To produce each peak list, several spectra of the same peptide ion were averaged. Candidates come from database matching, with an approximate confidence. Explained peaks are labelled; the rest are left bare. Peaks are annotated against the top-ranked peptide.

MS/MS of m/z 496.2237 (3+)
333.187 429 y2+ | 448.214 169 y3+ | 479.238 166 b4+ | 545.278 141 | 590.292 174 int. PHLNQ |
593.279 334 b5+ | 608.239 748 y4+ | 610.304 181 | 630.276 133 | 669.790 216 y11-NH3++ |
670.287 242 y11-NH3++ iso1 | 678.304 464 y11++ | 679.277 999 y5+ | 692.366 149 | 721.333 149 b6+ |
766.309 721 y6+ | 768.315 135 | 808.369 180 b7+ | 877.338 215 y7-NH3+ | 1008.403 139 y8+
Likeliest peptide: MPHLNQSAC(+57.02)DWK (near certain, 99%)
PTMs: carbamidomethylation on C9; Elemental formula: C63H95N19O19S2; Theoretical neutral mass: 1485.6493 Da; Intensity explained: 88%; Bond coverage: 8 of 11

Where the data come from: The specimen is from Zea mays. Precursor fragmentation: CID.